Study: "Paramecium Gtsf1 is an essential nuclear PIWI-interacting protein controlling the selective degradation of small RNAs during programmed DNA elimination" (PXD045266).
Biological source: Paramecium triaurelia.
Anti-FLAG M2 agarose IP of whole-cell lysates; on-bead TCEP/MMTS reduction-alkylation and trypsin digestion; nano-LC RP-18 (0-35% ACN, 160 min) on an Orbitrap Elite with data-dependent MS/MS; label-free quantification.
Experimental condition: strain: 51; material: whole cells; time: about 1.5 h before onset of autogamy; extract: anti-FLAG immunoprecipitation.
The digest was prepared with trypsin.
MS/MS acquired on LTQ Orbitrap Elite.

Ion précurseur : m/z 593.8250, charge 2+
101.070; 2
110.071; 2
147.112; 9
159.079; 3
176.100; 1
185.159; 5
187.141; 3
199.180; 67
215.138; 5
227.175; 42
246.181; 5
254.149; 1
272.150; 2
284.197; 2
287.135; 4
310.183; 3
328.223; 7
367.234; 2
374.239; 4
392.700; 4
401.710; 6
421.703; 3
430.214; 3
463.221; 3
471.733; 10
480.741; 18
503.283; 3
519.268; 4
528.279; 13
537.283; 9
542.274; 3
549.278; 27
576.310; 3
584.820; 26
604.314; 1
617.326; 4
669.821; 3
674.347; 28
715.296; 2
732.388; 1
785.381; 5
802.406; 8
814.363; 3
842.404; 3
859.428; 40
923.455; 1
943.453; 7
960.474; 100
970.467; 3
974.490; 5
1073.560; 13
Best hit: ILTGQGNEQVK - near certain, 99%
Modified residues: none
Precursor error: +0.1 ppm
Cleavages seen: 10 of 10
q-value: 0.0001
Precursor neutral mass: 1185.635 Da
Peptide ends: one end was not made by the enzyme
Peak assignments: 101.070: immonium Q, 147.112: y(1), 199.180: a(2), 215.138: internal-LT, 227.175: b(2), 246.181: y(2), 287.135: internal-TGQ, 328.223: b(3), 367.234: b(4)-H2O, 374.239: y(3), 392.700: y(7)-H2O^2, 401.710: y(7)^2, 421.703: y(8)-NH3^2, 430.214: y(8)^2, 471.733: y(9)-H2O^2, 480.741: y(9)^2, 503.283: y(4), 528.279: y(10)-H2O^2, 537.283: y(10)^2, 584.820: precursor-H2O^2, 617.326: y(5), 674.347: y(6), 785.381: y(7)-NH3, 802.406: y(7), 842.404: y(8)-NH3, 859.428: y(8), 923.455: b(9)-H2O, 943.453: y(9)-NH3, 960.474: y(9), 1073.560: y(10)